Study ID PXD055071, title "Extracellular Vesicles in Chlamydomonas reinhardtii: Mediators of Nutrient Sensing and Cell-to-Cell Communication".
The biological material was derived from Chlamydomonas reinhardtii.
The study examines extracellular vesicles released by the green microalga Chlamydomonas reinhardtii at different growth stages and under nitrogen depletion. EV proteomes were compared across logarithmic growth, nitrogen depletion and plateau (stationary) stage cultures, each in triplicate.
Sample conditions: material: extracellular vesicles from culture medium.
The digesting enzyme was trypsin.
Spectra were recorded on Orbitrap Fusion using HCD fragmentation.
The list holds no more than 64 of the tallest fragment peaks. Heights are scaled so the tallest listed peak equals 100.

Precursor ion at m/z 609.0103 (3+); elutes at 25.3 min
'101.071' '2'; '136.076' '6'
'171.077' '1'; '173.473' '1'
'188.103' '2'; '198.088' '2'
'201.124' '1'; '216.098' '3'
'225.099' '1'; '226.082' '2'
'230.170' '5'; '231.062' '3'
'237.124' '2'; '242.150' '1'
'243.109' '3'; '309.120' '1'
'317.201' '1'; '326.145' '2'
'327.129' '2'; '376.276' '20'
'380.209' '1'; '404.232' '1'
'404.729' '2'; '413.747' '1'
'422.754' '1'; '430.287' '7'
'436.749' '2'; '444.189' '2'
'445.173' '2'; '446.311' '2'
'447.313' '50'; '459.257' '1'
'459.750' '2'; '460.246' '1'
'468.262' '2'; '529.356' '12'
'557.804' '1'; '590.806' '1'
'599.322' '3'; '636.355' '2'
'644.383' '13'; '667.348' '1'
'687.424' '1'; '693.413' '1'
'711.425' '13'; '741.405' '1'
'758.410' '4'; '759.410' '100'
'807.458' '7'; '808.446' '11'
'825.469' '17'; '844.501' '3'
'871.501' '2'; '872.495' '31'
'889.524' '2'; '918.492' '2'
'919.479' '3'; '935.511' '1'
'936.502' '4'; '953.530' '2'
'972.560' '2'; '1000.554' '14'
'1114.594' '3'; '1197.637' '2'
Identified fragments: Imm-Q 101.071 | Imm-Y 136.076 | int. NT-CO 188.103 | int. NT-H2O 198.088 | int. NT 216.098 | cleaved tag 230.170 | int. DD 231.062 | int. IQ 242.150 | int. QN 243.109 | b1 317.201 | y1 376.276 | y5-H2O^2 404.232 | y5-NH3^2 404.729 | b2 430.287 | y2 447.313 | y6-H2O^2 468.262 | b3 529.356 | b4 644.383 | y4-H2O 693.413 | y4 711.425 | b5-H2O 741.405 | b5 759.410 | y5-H2O 807.458 | y5-NH3 808.446 | y5 825.469 | a6 844.501 | b6 872.495 | y6-H2O 935.511 | y6-NH3 936.502 | y6 953.530 | a7 972.560 | b7 1000.554 | b8 1114.594 | b9-H2O 1197.637
Suggested sequence: [+229.1629]-SLVDDIQNTYAK[+229.1629] - 99%
Mods: a TMT 6/10/11-plex tag on the N-terminus and a TMT 6/10/11-plex tag on K12
Formula: C75[13C]8H135N17[15N]2O26
Calculated mass: 1824.0035 Da
Error: +3.1 ppm
Matched intensity: 87%
Bond coverage: 10 of 11
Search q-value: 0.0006
Measured neutral mass: 1824.009 Da
Peptide ends: one end was not made by the enzyme
Stretches of unproven order: T9-Y10